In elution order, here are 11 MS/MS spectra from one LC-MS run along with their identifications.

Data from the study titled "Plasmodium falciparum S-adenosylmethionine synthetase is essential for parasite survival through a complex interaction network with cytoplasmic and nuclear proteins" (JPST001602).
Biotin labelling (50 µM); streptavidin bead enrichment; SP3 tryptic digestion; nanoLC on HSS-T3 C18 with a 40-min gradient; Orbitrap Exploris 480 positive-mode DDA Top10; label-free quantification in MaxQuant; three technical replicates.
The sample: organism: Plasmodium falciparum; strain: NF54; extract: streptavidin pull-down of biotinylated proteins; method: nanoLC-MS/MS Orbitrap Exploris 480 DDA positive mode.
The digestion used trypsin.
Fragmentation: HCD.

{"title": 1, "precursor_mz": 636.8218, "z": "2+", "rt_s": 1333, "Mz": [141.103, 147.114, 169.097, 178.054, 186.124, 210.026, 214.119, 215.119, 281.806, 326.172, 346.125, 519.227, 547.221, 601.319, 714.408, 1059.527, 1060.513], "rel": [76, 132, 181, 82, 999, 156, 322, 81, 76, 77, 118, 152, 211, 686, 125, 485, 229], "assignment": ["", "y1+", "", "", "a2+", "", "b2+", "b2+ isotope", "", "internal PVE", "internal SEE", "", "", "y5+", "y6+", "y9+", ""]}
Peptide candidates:
1) NVSEEIPVEEK (good, 90%)
Error: +3.6 ppm
Backbone bonds with an ion: 4 of 10
Measured neutral mass: 1271.629 Da
Residues whose order the peaks leave open: N1-V2, S3-E5, P7-E10

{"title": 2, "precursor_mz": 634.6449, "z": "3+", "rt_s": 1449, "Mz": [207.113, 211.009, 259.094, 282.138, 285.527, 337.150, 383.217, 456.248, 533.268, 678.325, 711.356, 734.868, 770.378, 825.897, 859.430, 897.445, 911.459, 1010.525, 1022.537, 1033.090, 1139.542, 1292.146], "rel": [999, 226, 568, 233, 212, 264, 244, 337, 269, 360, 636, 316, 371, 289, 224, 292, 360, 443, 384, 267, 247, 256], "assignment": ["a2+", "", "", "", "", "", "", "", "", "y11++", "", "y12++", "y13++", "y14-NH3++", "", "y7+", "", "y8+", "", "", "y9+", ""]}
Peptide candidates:
1) AYQALTDEISKENYEK (good, 90%)
Error: +3.9 ppm
Backbone bonds with an ion: 6 of 15
Measured neutral mass: 1900.913 Da
Residues whose order the peaks leave open: A1-Q3, T6-D7, S10-K16

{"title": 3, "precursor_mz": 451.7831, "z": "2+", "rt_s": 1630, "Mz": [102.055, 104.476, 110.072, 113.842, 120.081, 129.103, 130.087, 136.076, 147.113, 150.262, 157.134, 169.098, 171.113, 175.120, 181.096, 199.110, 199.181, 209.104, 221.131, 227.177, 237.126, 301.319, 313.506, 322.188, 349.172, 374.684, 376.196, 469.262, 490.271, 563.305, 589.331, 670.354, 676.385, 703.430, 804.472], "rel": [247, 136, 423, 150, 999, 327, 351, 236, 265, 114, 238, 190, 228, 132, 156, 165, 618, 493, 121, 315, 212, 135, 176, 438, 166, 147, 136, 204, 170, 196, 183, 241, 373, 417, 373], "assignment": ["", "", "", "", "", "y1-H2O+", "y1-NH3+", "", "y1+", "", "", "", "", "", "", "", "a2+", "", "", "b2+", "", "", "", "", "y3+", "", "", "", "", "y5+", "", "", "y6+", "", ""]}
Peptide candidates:
1) ILILTSDK (good, 95%)
Error: +3.6 ppm
Backbone bonds with an ion: 4 of 7
Measured neutral mass: 901.552 Da
Residues whose order the peaks leave open: L4-T5, S6-D7

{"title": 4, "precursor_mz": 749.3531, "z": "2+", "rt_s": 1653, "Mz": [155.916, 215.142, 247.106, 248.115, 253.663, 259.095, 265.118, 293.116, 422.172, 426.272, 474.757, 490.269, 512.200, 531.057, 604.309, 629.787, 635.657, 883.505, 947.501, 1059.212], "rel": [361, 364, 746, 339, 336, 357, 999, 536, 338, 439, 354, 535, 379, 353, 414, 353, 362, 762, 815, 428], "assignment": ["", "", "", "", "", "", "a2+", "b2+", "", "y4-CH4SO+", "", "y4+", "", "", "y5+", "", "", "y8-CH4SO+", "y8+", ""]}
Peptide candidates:
1) EYEEPFVNPVM[Oxidation]K (good, 90%)
Error: +3.9 ppm
Backbone bonds with an ion: 4 of 11
Measured neutral mass: 1496.692 Da
Residues whose order the peaks leave open: E1-Y2, P5-V7, P9-K12

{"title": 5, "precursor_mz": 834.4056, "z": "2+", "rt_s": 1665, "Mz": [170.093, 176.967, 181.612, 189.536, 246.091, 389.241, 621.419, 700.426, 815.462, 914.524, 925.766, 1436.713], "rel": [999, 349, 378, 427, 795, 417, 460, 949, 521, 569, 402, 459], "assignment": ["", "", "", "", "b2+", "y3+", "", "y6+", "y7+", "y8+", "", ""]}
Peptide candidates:
1) NMSSNGYVDPTIIEK (good, 90%)
Error: +5.6 ppm
Backbone bonds with an ion: 5 of 14
Measured neutral mass: 1666.797 Da
Residues whose order the peaks leave open: N1-M2, S3-Y7, P10-I12, I13-K15

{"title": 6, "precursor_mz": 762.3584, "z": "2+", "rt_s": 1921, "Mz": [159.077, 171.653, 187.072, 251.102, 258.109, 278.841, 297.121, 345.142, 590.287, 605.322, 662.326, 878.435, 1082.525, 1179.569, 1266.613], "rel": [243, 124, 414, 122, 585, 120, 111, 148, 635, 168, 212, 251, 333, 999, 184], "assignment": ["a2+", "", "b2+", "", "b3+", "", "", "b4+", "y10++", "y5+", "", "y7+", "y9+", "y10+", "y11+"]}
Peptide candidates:
1) DAASPGFC[Carbamidomethyl]LSELEK (good, 90%)
Error: +3.2 ppm
Backbone bonds with an ion: 6 of 13
Measured neutral mass: 1522.702 Da
Residues whose order the peaks leave open: D1-A2, G6-F7, C8-L9, S10-K14

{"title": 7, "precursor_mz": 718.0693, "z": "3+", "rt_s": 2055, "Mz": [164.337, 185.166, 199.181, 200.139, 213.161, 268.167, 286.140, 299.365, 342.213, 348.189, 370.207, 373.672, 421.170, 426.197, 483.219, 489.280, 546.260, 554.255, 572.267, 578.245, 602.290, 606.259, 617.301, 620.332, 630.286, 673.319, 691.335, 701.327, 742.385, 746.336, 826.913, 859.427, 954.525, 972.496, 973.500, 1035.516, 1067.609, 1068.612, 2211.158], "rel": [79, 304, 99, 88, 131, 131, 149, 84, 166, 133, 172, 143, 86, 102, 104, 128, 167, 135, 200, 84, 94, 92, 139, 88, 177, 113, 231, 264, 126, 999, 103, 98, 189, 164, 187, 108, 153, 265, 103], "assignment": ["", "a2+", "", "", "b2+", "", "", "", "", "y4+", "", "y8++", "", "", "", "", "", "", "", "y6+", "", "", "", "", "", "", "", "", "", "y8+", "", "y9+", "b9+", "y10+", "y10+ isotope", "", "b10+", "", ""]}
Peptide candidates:
1) VILADKAENLIIIPADDGSGK (good, 90%)
Error: +3.4 ppm
Backbone bonds with an ion: 8 of 20
Measured neutral mass: 2151.186 Da
Residues whose order the peaks leave open: V1-I2, L3-N9, P14-A15, G18-K21

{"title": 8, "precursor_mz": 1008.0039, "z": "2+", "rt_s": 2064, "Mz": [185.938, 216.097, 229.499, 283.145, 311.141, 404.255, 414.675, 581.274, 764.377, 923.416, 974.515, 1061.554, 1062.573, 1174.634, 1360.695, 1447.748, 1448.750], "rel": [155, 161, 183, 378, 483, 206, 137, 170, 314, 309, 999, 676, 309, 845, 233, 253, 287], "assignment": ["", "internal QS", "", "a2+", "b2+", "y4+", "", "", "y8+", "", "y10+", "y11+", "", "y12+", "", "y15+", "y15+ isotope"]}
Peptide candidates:
1) YFEQSSVLSPLSSADSLGK (good, 90%)
Error: +1.9 ppm
Backbone bonds with an ion: 7 of 18
Measured neutral mass: 2013.993 Da
Residues whose order the peaks leave open: Y1-F2, E3-Q4, S5-V7, P10-L11, S12-D15, S16-K19

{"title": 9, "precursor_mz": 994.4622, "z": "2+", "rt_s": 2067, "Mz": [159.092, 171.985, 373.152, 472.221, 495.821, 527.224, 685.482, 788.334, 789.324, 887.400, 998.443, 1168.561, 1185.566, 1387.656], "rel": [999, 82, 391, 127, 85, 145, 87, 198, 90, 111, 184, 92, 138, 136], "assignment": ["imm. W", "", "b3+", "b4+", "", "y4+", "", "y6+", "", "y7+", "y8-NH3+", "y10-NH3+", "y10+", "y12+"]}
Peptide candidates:
1) DAWVETTGLQVFNHNEQ (good, 90%)
Error: +1.3 ppm
Backbone bonds with an ion: 7 of 16
Measured neutral mass: 1986.910 Da
Residues whose order the peaks leave open: D1-W3, G8-Q10, F12-N13, H14-Q17

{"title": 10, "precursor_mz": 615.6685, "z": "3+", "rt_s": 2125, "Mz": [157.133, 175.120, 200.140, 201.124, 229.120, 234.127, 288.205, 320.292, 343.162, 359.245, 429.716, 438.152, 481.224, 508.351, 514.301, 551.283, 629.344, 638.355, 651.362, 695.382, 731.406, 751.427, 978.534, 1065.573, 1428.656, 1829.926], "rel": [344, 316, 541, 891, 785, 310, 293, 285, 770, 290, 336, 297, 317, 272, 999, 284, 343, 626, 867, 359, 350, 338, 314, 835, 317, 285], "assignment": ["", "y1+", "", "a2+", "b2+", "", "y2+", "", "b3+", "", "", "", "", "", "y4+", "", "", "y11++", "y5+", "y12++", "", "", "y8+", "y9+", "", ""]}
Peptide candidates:
1) VENINPLSDIVHPELR (firm, 99%)
Error: +2.4 ppm
Backbone bonds with an ion: 10 of 15
Measured neutral mass: 1843.984 Da
Residues whose order the peaks leave open: V1-E2, P6-L7, D9-V11, P13-E14

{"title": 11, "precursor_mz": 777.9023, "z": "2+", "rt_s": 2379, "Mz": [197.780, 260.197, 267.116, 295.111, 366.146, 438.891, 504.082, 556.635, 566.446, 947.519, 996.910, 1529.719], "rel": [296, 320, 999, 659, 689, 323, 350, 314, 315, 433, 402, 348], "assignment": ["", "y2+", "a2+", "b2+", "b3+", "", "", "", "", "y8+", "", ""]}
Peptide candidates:
1) MYALETNPFLDLK (good, 90%)
Error: +6.5 ppm
Backbone bonds with an ion: 4 of 12
Measured neutral mass: 1553.790 Da
Residues whose order the peaks leave open: M1-Y2, L4-E5, T6-D11, L12-K13